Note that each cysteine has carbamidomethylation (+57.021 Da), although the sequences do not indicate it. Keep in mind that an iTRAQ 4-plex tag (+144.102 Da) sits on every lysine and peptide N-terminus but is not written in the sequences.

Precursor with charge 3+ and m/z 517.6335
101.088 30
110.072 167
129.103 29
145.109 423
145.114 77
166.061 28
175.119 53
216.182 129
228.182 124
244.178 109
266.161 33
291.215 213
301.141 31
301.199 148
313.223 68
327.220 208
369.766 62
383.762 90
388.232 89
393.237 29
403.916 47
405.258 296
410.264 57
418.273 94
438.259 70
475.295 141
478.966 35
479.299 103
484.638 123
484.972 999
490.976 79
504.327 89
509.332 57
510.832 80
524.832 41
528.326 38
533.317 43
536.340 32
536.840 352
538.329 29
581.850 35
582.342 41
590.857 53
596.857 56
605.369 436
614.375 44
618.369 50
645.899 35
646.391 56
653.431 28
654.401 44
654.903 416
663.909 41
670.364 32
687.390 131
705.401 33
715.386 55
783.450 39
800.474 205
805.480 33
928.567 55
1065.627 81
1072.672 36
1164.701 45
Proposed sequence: VHKIS(ph)NVNK
Certainty: confident, 99%
Chemical formula: C57[13C]9H116N18[15N]3O19P
Monoisotopic mass: 1549.8707 Da
Mass error: +5.1 ppm
Share of listed intensity explained: 63%
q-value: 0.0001
Protein match: Alpha-actinin-1 (Actn1, Q7TPR4)
Residues: 87-95
Protein's organism: Mus musculus
Neutral mass: 1549.879 Da
Residues whose order the peaks leave open: H2-K3
Fragment assignments: y1 +K = 291.215, y2 +N = 405.258, y3 +V = 504.327, y4 +N = 618.369, b1 +V = 244.178, b3 +HK = 653.431, b3++ = 327.220, b4++ +I = 383.762, y2-NH3 = 388.232, y5-H3PO4 = 687.390, y6-H3PO4 = 800.474, y7-H3PO4 = 1072.672, y7-H3PO4++ = 536.840, y8-H3PO4++ = 605.369, b5-H3PO4++ = 418.273, b6-H3PO4++ = 475.295, b7-H3PO4++ = 524.832, b8-H3PO4++ = 581.850, a1 = 216.182, precursor-H3PO4+++ = 484.972, internal HK = 410.264, imm(H) = 110.072, tag ion = 145.109

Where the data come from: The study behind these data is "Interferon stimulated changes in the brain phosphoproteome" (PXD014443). The sample material stems from Mus musculus. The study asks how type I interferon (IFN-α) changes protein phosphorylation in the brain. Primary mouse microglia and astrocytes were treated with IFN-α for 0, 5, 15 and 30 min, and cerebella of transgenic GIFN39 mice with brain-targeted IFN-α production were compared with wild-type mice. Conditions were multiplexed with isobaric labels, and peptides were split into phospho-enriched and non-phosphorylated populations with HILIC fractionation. Recorded for this sample: material: primary astrocytes; extract: singly phosphorylated peptides; fraction: 2. The proteins were cleaved with trypsin. Mass spectrometer: Q Exactive.